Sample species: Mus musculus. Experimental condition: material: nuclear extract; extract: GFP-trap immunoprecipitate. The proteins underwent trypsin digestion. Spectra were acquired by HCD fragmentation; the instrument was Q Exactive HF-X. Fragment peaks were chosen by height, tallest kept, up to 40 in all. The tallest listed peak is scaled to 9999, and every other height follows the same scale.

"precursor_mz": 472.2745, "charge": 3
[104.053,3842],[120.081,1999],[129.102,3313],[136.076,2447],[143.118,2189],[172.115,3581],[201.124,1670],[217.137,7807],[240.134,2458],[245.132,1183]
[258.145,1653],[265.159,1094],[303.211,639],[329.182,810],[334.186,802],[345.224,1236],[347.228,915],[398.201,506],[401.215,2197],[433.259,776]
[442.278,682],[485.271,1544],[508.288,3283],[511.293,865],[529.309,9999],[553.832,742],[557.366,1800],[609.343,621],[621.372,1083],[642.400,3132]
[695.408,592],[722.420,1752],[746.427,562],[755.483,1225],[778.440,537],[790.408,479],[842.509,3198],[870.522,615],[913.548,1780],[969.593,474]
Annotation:
| m/z | ion |
|---|---|
| 303.211 | y2 |
| 529.309 | y4 |
| 265.159 | y4²⁺ |
| 642.400 | y5 |
| 755.483 | y6 |
| 842.509 | y7 |
| 913.548 | y8 |
| 245.132 | b2 |
| 129.102 | y1-H2O |
| 217.137 | a2 |
| 201.124 | internal-SL |
| 240.134 | internal-LGS-H2O |
| 258.145 | internal-LGS |
| 329.182 | internal-GSLA |
| 104.053 | imm(M) |
Leading candidate: MLGSLASIIPERK
Probability: 99%
Modifications: none
Calculated mass: 1413.8014 Da
Bonds covered: 7 of 12
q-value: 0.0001
Protein match: Integrator complex subunit 7 (Ints7, Q7TQK1)
Taxon: Mus musculus
Observed mass: 1413.802 Da
Order not fixed by the main ion series: M1-L2, G3-L5, P10-E11, R12-K13